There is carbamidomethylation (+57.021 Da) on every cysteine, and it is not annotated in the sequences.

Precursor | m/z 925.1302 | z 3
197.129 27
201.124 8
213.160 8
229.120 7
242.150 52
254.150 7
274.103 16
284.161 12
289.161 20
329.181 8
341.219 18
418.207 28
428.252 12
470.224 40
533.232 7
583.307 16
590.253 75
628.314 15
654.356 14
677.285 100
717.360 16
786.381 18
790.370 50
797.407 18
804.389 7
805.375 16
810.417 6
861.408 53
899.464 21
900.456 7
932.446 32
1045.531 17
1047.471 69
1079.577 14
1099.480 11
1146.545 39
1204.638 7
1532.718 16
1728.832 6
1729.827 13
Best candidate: AAVVSSMASLQPVSADLVDAALSGDENR (99%)
Mods: none
Chemical formula: C115H193N33O44S
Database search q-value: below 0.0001
Peak annotations:
m/z 197.129: internal PV
m/z 201.124: internal SL
m/z 213.160: internal LV
m/z 229.120: internal DL
m/z 242.150: b3
m/z 274.103: internal SAD
m/z 284.161: internal PVS
m/z 289.161: y2
m/z 329.181: internal SLQ
m/z 341.219: b4
m/z 418.207: y3
m/z 428.252: b5
m/z 470.224: internal PVSAD
m/z 533.232: y4
m/z 583.307: internal PVSADL
m/z 590.253: y5
m/z 628.314: b7-H2O
m/z 677.285: y6
m/z 717.360: b8
m/z 786.381: b9-H2O
m/z 790.370: y7
m/z 804.389: b9
m/z 861.408: y8
m/z 899.464: b10-H2O
m/z 932.446: y9
m/z 1045.531: b11
m/z 1047.471: y10
m/z 1146.545: y11
m/z 1532.718: y15
m/z 1728.832: y17

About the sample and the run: Species of origin: Microbacterium sp. Sample details: strain: HG3. The sample was digested using trypsin. Mass spectrometer used: Q Exactive HF.